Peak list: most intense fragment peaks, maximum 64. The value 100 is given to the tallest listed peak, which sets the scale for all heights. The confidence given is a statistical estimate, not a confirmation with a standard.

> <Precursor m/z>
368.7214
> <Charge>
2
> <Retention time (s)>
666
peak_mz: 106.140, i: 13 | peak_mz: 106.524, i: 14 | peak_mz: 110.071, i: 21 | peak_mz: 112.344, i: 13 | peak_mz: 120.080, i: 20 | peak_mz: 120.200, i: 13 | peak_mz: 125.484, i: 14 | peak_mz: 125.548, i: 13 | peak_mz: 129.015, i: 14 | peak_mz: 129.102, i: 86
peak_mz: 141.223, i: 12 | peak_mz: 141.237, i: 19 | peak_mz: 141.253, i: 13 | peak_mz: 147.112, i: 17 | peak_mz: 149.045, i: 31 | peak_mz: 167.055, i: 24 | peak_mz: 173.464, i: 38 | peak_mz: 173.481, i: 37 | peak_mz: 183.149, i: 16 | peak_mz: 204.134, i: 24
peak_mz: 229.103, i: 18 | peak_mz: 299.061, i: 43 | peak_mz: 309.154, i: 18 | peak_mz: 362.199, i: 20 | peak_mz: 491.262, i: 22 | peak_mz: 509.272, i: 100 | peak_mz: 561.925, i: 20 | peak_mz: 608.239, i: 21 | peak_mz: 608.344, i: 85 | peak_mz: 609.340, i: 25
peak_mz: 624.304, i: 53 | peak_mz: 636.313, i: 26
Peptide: KVFGTGK (98%)
Chemical formula: C34H57N9O9 | Precursor error: +0.4 ppm | Explained intensity: 42% | Cleavages seen: 5 of 6 | Protein's organism: Schizosaccharomyces japonicus | Neutral mass: 735.428 Da
Annotated peaks:
mz,ion
120.08,imm(F)
129.10,y1-H2O
147.11,y1
204.13,y2
362.20,y4
491.26,y5-H2O
509.27,y5
608.34,y6

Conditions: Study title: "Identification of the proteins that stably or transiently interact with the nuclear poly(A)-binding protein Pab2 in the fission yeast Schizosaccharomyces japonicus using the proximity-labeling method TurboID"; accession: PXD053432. Source organism: Schizosaccharomyces japonicus. Experimental condition: material: vegetative cells; genotype: Pab2-TurboID fusion; treatment: bait: Pab2-TurboID proximity labeling; extract: streptavidin enrichment of biotinylated proteins. Proteolytic enzyme: trypsin. These are HCD spectra acquired on Orbitrap Fusion.